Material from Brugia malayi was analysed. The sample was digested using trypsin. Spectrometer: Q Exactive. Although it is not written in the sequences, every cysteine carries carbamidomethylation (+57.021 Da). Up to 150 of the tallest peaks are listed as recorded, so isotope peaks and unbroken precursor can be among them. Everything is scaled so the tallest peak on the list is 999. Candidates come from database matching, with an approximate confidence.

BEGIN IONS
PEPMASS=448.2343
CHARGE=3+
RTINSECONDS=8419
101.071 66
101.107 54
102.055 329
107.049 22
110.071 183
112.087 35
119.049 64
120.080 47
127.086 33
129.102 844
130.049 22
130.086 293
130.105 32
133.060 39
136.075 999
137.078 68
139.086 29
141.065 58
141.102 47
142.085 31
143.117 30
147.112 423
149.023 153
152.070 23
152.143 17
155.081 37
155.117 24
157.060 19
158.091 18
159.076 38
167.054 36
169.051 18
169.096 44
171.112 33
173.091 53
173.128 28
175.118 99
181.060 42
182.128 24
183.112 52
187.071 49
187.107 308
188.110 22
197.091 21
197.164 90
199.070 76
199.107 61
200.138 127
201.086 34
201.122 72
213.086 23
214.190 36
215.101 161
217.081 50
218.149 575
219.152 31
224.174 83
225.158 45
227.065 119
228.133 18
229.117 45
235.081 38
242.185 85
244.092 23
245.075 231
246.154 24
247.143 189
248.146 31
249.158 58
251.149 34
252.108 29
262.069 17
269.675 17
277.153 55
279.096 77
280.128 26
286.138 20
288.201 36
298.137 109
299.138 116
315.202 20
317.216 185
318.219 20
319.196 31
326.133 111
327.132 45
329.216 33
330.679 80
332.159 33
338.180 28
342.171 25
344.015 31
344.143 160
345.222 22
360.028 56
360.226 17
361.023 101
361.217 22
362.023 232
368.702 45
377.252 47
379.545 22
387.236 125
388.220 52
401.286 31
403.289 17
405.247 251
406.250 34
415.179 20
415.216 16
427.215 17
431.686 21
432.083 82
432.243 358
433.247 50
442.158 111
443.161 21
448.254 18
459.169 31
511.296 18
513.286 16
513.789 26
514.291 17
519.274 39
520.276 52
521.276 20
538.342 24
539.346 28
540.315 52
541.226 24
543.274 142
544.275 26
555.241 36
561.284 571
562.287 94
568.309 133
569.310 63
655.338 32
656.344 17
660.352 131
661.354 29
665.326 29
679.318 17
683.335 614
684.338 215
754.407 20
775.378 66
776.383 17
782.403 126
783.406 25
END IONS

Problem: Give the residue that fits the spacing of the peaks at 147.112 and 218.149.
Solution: The difference is 71.037, which corresponds to alanine (A), residue mass 71.037.

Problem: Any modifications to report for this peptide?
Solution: None.

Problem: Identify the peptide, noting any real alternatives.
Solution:
- KLYYDVEDVAK 99%

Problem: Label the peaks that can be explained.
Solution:
ion	m/z
y1	147.112
y2	218.149
y3	317.216
y4	432.243
y5	561.284
y6	660.352
y6(2+)	330.679
y7	775.378
b2	242.185
b3	405.247
b4	568.309
b5	683.335
b5(2+)	342.171
b6	782.403
y1-18	129.102
y1-17	130.086
y2-18	200.138
y2-17	201.122
y4-17	415.216
y5-18	543.274
b2-18	224.174
b2-17	225.158
b3-18	387.236
b3-17	388.220
b5-18	665.326
a1	101.107
a2	214.190
a3	377.252
a4	540.315
a5	655.338
a6	754.407
VA-28 internal	143.117
VA internal	171.112
DV-28 internal	187.107
DV internal	215.101
ED-28 internal	217.081
ED-18 internal	227.065
VE internal	229.117
ED internal	245.075
LY-28 internal	249.158
LY internal	277.153
YD internal	279.096
DVA internal	286.138
YY-28 internal	299.138
DVE-18 internal	326.133
YY internal	327.132
DVE internal	344.143
EDVA internal	415.179
YYD internal	442.158
DVED internal	459.169
YYDV internal	541.226
LYYD internal	555.241
imm. E	102.055
imm. Y	136.075
y1-18 isotope	130.105
imm. Y isotope	137.078
DV-28 internal isotope	188.110
y2 isotope	219.152
y3 isotope	318.219
b3 isotope	406.250
y4 isotope	433.247
YYD internal isotope	443.161
y5-18 isotope	544.275
y5 isotope	562.287
b4 isotope	569.310
a5 isotope	656.344
y6 isotope	661.354
b5 isotope	684.338
y7 isotope	776.383
b6 isotope	783.406